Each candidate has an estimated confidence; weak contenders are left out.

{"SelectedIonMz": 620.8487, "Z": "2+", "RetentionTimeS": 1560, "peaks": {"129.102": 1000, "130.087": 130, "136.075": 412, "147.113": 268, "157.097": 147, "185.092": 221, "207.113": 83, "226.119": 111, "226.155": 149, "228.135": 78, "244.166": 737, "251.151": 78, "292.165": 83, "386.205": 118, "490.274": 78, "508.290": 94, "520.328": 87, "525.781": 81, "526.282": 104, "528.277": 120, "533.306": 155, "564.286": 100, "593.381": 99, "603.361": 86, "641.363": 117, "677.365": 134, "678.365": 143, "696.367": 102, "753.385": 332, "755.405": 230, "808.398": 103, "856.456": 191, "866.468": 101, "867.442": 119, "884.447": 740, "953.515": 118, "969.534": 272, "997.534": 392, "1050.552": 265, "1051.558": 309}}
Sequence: RELEINELPK
Probability: 99%
Next best: nothing close
Modified residues: none
Elemental formula: C54H93N15O18
Error: +0.4 ppm
Share of listed intensity explained: 52%
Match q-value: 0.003
Neutral mass: 1239.683 Da
Order taken from the database: R1-E4
Peaks accounted for: y1-H2O+ at 129.102, b7+ at 884.447, y2+ at 244.166, b8+ at 997.534, a8+ at 969.534, y1+ at 147.113, b6+ at 755.405, a7+ at 856.456, y2-H2O+ at 226.155, y1-NH3+ at 130.087, b4+ at 528.277, b5+ at 641.363
Probably mixed in: YKGTNLMPSIGYGSNKK (3+, m/z 619.99): b2+ at 292.165, y5+ at 533.306, b6+ at 677.365, y6+ at 696.367, y7+ at 753.385, b7+ at 808.398, y8+ at 866.468, y10+ at 1050.552

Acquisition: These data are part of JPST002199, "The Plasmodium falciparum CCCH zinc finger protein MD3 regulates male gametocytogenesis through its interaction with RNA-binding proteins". Sample conditions: organism: Plasmodium falciparum. Digest: trypsin. Fragmentation technique: HCD.